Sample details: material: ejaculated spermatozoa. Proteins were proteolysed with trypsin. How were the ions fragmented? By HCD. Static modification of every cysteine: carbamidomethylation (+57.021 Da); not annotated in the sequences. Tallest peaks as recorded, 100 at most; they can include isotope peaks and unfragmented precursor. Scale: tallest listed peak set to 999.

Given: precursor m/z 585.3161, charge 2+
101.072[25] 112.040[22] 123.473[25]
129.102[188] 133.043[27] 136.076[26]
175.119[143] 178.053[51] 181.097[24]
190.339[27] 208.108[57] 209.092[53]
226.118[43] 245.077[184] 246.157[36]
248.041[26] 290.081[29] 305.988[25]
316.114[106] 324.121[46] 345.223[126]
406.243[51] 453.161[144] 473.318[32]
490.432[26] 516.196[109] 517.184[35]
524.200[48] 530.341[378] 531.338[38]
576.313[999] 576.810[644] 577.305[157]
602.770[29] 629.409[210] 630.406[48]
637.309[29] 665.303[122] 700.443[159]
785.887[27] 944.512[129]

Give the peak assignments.
m/z 175.119: y1 +R
m/z 246.157: y2 +A
m/z 345.223: y3 +V
m/z 473.318: y4 +K
m/z 530.341: y5 +G
m/z 629.409: y6 +V
m/z 700.443: y7 +A
m/z 944.512: y9 +DE
m/z 226.118: b2 +QP
m/z 406.243: y8-H2O++
m/z 208.108: b2-H2O
m/z 209.092: b2-NH3
m/z 324.121: b3-NH3
m/z 453.161: b4-NH3
m/z 524.200: b5-NH3
m/z 101.072: a1
m/z 576.313: precursor-H2O++
m/z 245.077: int(DE)
m/z 316.114: int(DEA)
m/z 576.810: precursor-H2O++ isotope

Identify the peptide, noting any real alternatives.
QPDEAVGKVAR
Probability: 0.99

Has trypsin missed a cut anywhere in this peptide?
Cleavage was missed after K8, for a total of 1.

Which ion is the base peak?
m/z 576.313 is labelled precursor-H2O++, which refers to the whole peptide after loss of water.

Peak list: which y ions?
y1, y2, y3, y4, y5, y6, y7 and y9.